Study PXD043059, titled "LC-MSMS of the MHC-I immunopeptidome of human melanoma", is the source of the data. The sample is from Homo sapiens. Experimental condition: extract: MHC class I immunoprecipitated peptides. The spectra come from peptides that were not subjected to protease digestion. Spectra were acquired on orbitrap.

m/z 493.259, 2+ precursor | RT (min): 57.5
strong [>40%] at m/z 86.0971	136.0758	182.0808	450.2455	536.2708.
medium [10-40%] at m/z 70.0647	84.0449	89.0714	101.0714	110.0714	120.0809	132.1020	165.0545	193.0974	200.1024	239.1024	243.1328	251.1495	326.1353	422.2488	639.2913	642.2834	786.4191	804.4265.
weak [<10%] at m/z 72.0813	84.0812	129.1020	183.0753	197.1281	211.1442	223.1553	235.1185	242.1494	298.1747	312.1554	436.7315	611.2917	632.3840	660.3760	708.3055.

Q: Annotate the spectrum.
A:
P immonium: 70.06
Q-NH3 immonium: 84.04
L/I immonium: 86.10
Q immonium: 101.07
H immonium: 110.07
Y immonium: 136.08
y1+: 182.08
b2-NH3+: 183.08
b2+: 200.10
internal PL: 211.14
internal LH-CO: 223.16
internal HP: 235.12
y2+: 239.10
internal QL: 242.15
internal LH: 251.15
internal PLS: 298.17
y3+: 326.14
a4+: 422.25
b4+: 450.25
y5+: 536.27
a6+: 632.38
b6+: 660.38
y7+: 786.42

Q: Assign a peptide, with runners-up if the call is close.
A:
1. AQLHPLSGY	99%

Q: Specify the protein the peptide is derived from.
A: Putative pre-mRNA-splicing factor ATP-dependent RNA helicase DHX32 (DHX32, Q7L7V1), residues 647 to 655.

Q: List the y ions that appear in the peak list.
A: y1, y2, y3, y5 and y7.

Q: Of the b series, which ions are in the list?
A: b2, b4 and b6.